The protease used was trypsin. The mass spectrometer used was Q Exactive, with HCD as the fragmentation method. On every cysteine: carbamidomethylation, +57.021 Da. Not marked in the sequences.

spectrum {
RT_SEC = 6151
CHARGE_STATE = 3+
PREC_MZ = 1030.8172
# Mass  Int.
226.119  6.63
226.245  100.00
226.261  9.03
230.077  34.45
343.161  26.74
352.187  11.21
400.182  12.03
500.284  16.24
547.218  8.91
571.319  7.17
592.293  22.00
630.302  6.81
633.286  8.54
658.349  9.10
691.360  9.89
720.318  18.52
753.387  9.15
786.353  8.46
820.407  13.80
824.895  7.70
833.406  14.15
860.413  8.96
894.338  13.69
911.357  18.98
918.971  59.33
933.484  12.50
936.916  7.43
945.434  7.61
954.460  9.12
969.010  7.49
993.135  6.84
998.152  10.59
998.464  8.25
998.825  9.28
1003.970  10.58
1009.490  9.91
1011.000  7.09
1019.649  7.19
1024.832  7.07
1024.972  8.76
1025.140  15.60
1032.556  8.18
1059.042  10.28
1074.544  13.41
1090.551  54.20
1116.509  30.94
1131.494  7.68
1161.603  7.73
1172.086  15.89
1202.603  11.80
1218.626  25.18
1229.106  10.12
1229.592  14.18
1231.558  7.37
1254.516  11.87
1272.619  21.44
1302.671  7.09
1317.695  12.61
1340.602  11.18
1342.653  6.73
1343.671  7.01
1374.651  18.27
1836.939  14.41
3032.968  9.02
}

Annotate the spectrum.
592.29 y(6) | 691.36 y(7) | 820.41 y(8) | 933.48 y(9) | 1032.56 y(10) | 1161.60 y(11) | 1218.63 y(12) | 1317.70 y(13) | 1836.94 y(18) | 918.97 y(18)++ | 1090.55 y(21)++ | 1172.09 y(22)++ | 1229.11 y(23)++ | 1272.62 y(24)++ | 1374.65 y(26)++ | 954.46 y(27)+++ | 230.08 b(2) | 343.16 b(3) | 400.18 b(4) | 547.22 b(5) | 911.36 b(8) | 1254.52 b(11) | 936.92 b(17)++ | 1342.65 y(26)-CH4SO++ | 894.34 b(8)-NH3 | 1009.49 precursor-CH4SO+++ | 1025.14 precursor-NH3+++

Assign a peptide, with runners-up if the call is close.
NDLGM[Oxidation]SNYPM[Oxidation]VPGHEVVGEVLEVGSDVSK (99%)